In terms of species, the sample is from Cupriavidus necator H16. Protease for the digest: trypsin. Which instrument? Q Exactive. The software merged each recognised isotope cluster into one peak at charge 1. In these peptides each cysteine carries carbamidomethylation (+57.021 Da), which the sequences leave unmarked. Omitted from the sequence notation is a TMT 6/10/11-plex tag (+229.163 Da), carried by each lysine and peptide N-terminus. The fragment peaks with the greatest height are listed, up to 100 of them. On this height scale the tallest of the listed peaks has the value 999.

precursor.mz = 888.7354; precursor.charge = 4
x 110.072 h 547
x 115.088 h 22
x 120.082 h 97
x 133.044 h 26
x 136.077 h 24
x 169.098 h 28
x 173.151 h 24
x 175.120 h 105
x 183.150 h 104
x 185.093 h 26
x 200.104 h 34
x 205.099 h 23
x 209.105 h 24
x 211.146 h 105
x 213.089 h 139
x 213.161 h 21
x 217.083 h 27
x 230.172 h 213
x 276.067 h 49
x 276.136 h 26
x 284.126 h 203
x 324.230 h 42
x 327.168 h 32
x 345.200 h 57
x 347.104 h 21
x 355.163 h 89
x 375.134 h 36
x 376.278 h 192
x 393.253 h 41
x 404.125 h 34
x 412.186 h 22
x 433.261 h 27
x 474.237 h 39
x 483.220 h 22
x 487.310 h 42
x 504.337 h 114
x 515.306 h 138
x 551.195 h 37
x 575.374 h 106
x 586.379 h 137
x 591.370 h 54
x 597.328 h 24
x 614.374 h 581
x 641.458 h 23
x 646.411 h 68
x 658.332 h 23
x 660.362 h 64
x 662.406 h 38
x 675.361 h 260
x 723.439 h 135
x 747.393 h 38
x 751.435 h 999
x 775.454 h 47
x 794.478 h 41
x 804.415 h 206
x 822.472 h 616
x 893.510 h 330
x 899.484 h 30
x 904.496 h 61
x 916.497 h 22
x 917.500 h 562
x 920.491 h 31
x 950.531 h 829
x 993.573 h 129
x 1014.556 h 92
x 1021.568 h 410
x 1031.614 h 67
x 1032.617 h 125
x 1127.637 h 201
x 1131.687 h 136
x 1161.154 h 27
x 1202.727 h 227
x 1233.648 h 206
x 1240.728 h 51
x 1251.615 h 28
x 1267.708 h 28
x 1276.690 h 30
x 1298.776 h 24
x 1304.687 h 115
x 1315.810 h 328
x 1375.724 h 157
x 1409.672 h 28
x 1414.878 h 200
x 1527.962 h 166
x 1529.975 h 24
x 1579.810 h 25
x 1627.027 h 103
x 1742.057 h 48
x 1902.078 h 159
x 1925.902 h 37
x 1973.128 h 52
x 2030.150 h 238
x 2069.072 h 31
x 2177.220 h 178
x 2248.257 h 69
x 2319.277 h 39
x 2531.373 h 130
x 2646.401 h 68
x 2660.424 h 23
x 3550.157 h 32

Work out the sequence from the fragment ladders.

The precursor at m/z 888.7354 with charge 4+ has a neutral mass of 3550.912 Da.

The y series goes from the C-terminus, and its starting value is water plus a proton (19.018):
y1 175.120: +156.102 = R
y 675.361: +500.241 = a gap (residues unknown)
y 1032.617: +357.256 = K(+229.16)
y 1131.687: +99.070 = V
y 1202.727: +71.040 = A
y 1315.810: +113.083 = L/I
y 1414.878: +99.068 = V
y 1527.962: +113.084 = L/I
y 1627.027: +99.065 = V
y 1742.057: +115.030 = D
y 1902.078: +160.021 = C(+57.02)
y 1973.128: +71.050 = A
y 2030.150: +57.022 = G
y 2177.220: +147.070 = F
y 2248.257: +71.037 = A
y 2319.277: +71.020 = A
y 2531.373: +212.096 = possibly D + P
Taking the last y ion from MH+ leaves 1020.55 = a gap (residues unknown)

The b-ion series, read from the N-terminus, with a start of 1.007 (one proton):
b1 345.200: +344.193 = D with the terminal +229.16
b3 515.306: +170.106 = possibly A + V, or G + L/I
b4 614.374: +99.068 = V
b5 751.435: +137.061 = H
b6 822.472: +71.037 = A
b7 893.510: +71.038 = A
b8 950.531: +57.021 = G
b9 1021.568: +71.037 = A
b11 1233.648: +212.080 = possibly D + P
b12 1304.687: +71.039 = A
b13 1375.724: +71.037 = A
b15 1579.810: +204.086 = possibly F + G
b 1925.902: +346.092 = possibly C(+57.02) + W

Reading, N- to C-terminus: D[170.106]VHAAGA[212.080]AAFGACDVLVLAVK[500.241]R (unresolved stretches are given as masses). L is written for L/I.

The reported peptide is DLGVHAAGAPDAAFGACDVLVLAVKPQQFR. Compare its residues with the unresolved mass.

170.106: LG, 170.106 by calculation
212.080: PD, 212.080 by calculation
500.241: PQQF, 500.238 by calculation
The whole peptide comes to 3550.912 Da, against 3550.912 measured.

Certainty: near certain, 99%
Annotation: 110.072 [H immonium], 120.082 [F immonium], 133.044 [C(cam) immonium], 169.098 [internal AP], 175.120 [y1+], 185.093 [internal PD-CO], 200.104 [internal AAG], 205.099 [internal FG], 209.105 [internal HA], 213.089 [internal PD], 213.161 [internal VL], 230.172 [cleaved tag], 276.067 [internal CD], 276.136 [internal QF], 284.126 [internal APD], 345.200 [b1+], 347.104 [internal ACD], 355.163 [internal APDA], 375.134 [internal CDV], 404.125 [internal GACD], 487.310 [a3+], 515.306 [b3+], 586.379 [a4+], 614.374 [b4+], 641.458 [internal LAVK], 658.332 [y5-NH3+], 675.361 [y5+], 723.439 [a5+], 751.435 [b5+], 794.478 [a6+], 822.472 [b6+], 893.510 [b7+], 950.531 [b8+], 993.573 [a9+], 1021.568 [b9+], 1032.617 [y6+], 1131.687 [y7+], 1202.727 [y8+], 1233.648 [b11+], 1276.690 [a12+], 1298.776 [y9-NH3+], 1304.687 [b12+], 1315.810 [y9+], 1375.724 [b13+], 1414.878 [y10+], 1527.962 [y11+], 1579.810 [b15+], 1627.027 [y12+], 1742.057 [y13+], 1902.078 [y14+], 1925.902 [b18+], 1973.128 [y15+], 2030.150 [y16+], 2177.220 [y17+], 2248.257 [y18+], 2319.277 [y19+], 2531.373 [y21+]